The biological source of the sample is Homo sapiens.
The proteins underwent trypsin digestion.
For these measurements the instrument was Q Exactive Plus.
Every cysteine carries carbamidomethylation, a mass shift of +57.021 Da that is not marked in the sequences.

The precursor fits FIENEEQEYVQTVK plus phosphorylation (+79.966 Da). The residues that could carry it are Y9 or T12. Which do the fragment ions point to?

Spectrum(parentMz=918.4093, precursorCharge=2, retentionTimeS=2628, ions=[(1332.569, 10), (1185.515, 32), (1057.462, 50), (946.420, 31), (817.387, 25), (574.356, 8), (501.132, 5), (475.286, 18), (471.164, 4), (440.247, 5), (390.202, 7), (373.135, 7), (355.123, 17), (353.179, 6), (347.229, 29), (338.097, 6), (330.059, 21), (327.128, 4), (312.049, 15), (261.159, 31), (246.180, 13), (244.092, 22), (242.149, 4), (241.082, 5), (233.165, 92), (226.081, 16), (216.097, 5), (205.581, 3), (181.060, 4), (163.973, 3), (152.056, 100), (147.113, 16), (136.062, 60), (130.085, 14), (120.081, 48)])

The modification is on Y9: FIENEEQEY[Phospho]VQTVK. Judged by y3 at 347.229, y4 at 475.286 and y5 at 574.356, the fit is to Y9 and not to T12.

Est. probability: 99%
Assignments:
147.113 y1
246.180 y2
347.229 y3
475.286 y4
574.356 y5
817.387 y6
946.420 y7
1332.569 y10
261.159 b2
390.202 b3
130.085 y1-NH3
1057.462 y8-NH3
1185.515 y9-H2O
233.165 a2
216.097 int. EN-CO
226.081 int. EN-H2O
244.092 int. EN
355.123 int. ENE-H2O
373.135 int. ENE
471.164 int. Y[Phospho]VQ
120.081 immonium F